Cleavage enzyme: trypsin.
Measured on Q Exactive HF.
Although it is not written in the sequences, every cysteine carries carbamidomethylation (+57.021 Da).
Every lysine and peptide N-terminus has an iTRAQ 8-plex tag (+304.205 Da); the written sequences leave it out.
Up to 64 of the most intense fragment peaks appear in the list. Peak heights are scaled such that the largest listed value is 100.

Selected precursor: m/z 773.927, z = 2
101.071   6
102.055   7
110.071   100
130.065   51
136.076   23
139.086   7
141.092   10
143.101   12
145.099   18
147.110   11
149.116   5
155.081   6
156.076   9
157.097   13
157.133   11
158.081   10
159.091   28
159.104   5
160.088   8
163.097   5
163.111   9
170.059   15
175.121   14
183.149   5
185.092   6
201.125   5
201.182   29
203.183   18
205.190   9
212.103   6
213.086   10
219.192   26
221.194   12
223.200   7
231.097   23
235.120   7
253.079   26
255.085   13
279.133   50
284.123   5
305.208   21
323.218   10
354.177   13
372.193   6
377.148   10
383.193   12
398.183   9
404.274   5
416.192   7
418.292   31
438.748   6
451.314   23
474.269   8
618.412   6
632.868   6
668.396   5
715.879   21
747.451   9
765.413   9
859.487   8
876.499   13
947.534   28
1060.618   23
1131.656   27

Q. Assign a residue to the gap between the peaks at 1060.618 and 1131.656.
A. A gap of 71.038 fits alanine (A), residue mass 71.037.

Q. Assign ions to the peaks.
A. y2 +PY 279.13, y3 +H 416.19, b1 +I 418.29, b3 +TV 618.41, b4 +E 747.45, b5 +E 876.50, b6 +A 947.53, b7 +L 1060.62, b8 +A 1131.66, y3-18 398.18, precursor-17^2 765.41, imm(E) 102.06, imm(H) 110.07, imm(Y) 136.08

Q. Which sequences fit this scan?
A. ITVEEALAHPY (99%)